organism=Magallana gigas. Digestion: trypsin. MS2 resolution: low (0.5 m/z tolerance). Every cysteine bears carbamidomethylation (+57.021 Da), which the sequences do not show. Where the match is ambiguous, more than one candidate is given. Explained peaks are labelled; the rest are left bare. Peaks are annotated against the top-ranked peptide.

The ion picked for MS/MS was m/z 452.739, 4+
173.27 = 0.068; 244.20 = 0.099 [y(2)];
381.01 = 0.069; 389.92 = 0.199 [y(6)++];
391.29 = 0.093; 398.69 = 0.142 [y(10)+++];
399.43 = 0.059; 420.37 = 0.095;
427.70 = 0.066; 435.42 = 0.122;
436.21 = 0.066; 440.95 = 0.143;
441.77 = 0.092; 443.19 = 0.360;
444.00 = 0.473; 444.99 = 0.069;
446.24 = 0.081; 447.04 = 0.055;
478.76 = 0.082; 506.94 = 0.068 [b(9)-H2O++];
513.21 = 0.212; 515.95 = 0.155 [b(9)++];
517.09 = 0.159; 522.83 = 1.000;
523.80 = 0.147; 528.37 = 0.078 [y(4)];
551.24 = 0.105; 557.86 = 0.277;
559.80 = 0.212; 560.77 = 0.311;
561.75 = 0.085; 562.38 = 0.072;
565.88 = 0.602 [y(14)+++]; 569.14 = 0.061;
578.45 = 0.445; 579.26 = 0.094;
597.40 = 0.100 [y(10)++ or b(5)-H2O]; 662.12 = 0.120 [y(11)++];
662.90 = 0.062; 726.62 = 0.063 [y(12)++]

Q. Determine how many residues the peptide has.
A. 15 amino acid residues.

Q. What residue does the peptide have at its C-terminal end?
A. K (lysine).

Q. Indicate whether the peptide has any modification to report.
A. None.

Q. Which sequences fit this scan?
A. IKDEEASKELHFHPK
Probability: 99%
Lower-ranked matches: -

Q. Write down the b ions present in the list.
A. b9.

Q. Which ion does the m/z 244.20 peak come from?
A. At m/z 244.20: y(2), corresponding to the last 2 residues (PK), charge 1+.

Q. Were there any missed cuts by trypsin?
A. Total missed: 2 (after K2 and K8).

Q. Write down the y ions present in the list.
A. y2, y4, y6, y10, y11, y12 and y14.